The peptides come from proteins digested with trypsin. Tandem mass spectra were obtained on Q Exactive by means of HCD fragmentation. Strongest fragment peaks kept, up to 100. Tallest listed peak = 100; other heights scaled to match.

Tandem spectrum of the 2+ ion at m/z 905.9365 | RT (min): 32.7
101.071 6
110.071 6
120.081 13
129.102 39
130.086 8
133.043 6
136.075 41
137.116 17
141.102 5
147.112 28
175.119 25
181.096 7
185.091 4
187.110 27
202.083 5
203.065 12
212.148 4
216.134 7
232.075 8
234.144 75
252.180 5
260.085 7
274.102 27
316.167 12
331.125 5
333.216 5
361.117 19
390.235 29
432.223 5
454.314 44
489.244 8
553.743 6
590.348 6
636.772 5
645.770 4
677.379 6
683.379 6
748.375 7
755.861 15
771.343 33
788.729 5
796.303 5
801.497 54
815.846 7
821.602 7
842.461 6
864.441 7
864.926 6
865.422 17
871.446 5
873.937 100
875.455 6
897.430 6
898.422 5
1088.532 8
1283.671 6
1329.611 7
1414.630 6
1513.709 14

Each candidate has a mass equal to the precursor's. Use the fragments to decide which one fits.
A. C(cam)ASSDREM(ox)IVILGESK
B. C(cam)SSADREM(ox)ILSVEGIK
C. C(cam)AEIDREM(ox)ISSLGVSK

Candidate C. Matching the b and y ions to the spectrum gives 3 for A, 1 for B and 8 for C.

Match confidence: 0.99
Interpreted peaks:
| m/z | ion |
|---|---|
| 873.937 | p-64(2+) |
| 234.144 | y2 |
| 129.102 | y1-18 |
| 390.235 | y4 |
| 147.112 | y1 |
| 361.117 | b3 |
| 130.086 | y1-17 |
| 232.075 | b2 |
| 216.134 | y2-18 |
| 590.348 | y6 |
| 677.379 | y7 |
| 897.430 | p-17(2+) |
| 133.043 | a1 |
| 333.216 | y3 |
| 645.770 | b11-18(2+) |